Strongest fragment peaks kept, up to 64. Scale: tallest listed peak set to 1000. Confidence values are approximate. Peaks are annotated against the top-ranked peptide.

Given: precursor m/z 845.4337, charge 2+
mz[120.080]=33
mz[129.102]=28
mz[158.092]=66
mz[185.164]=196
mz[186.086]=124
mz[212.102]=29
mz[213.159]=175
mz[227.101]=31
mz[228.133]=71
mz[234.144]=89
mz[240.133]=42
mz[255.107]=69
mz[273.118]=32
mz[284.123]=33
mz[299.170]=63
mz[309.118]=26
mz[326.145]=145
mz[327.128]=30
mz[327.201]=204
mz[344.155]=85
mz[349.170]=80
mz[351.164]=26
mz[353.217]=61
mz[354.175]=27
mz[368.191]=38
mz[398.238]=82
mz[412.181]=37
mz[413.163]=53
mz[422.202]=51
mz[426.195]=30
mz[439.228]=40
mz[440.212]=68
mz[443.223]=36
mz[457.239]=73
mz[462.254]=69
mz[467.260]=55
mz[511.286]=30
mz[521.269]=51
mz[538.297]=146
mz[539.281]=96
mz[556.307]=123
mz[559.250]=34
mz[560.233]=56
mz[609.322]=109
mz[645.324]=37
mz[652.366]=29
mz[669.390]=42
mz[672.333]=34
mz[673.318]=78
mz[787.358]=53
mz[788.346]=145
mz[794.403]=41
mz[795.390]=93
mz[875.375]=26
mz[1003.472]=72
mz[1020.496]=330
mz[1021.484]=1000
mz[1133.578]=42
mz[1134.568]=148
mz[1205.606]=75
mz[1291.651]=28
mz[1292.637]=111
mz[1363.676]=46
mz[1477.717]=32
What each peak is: y2 (234.144), y3 (349.170), y4 (462.254), y5 (609.322), y7 (795.390), y9 (1021.484), y10 (1134.568), y11 (1205.606), y12 (1292.637), y13 (1363.676), y14 (1477.717), b2 (213.159), b3 (327.201), b4 (398.238), b6 (556.307), b7 (669.390), y1-H2O (129.102), y9-H2O (1003.472), b5-H2O (467.260), b6-H2O (538.297), b6-NH3 (539.281), b7-NH3 (652.366), a2 (185.164), int. NA-CO (158.092), int. NA (186.086), int. PE (227.101), int. LN (228.133), int. NAS-H2O (255.107), int. NAS (273.118), int. PEG (284.123), int. LNA (299.170), int. NASA (344.155), int. PEGQ[Deamidated] (413.163), int. PEGQ[Deamidated]F (560.233), int. PEGQ[Deamidated]FI (673.318), imm F (120.080)
Proposed sequence: VLNASAIPEGQ[Deamidated]FIDSK (strong)
Chemical formula: C75H120N18O26; Mass error: -5.5 ppm; Cleavages seen: 11 of 15; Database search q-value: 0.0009; Observed mass: 1688.853 Da; Order not shown by the fragments: V1-L2, P8-E9, G10-Q11, S15-K16

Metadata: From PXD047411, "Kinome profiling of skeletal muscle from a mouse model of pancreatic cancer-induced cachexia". The biological material was derived from Mus musculus. Sample conditions: strain: C57BL/6J; material: quadriceps muscle; extract: multiplexed kinase inhibitor bead enrichment. The proteins were cleaved with trypsin. The fragmentation method was HCD, and the measurements were made on Q Exactive HF.